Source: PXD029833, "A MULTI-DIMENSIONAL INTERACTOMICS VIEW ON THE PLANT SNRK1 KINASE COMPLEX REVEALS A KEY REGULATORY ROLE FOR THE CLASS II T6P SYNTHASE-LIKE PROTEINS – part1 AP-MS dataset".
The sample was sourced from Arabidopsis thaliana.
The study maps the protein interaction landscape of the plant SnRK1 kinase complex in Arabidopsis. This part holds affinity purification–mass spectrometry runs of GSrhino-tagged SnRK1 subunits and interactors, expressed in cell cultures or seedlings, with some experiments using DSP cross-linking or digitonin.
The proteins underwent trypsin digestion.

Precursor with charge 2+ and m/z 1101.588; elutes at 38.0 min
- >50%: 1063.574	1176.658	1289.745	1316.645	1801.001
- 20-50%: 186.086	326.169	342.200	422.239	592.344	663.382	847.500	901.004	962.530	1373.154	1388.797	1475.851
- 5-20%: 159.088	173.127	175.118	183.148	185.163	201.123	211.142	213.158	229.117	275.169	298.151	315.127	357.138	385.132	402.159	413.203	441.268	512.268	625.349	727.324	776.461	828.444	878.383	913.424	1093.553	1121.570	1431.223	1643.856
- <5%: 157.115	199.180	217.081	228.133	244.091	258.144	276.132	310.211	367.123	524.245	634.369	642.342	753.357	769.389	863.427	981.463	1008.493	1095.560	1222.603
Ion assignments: 275.169 [y2], 422.239 [y3], 592.344 [y5], 663.382 [y6], 776.461 [y7], 847.500 [y8], 962.530 [y9], 1063.574 [y10], 1176.658 [y11], 1289.745 [y12], 1388.797 [y13], 1475.851 [y14], 1801.001 [y17], 901.004 [y17++], 186.086 [b2], 315.127 [b3], 402.159 [b4], 727.324 [b7], 913.424 [b9], 258.144 [y2-NH3], 385.132 [b4-NH3], 1008.493 [b10-H2O], 1121.570 [b11-H2O], 183.148 [internal-PL-CO], 185.163 [internal-VL-CO], 201.123 [internal-LD-CO], 211.142 [internal-PL], 213.158 [internal-VL], 217.081 [internal-ES], 229.117 [internal-LD], 244.091 [internal-NE], 276.132 [internal-FQ], 326.169 [internal-PLD], 413.203 [internal-SPLD], 512.268 [internal-PLDSV], 625.349 [internal-PLDSVL]
Plausible peptides:
1. ANESPLDSVLLTDALAGLFQK [near certain]
Modified residues: none
Calculated mass: 2201.1580 Da
Bonds covered: 15 of 20
Precursor neutral mass: 2201.161 Da
Order taken from the database: A1-N2, P5-D7, G17-L18, Q20-K21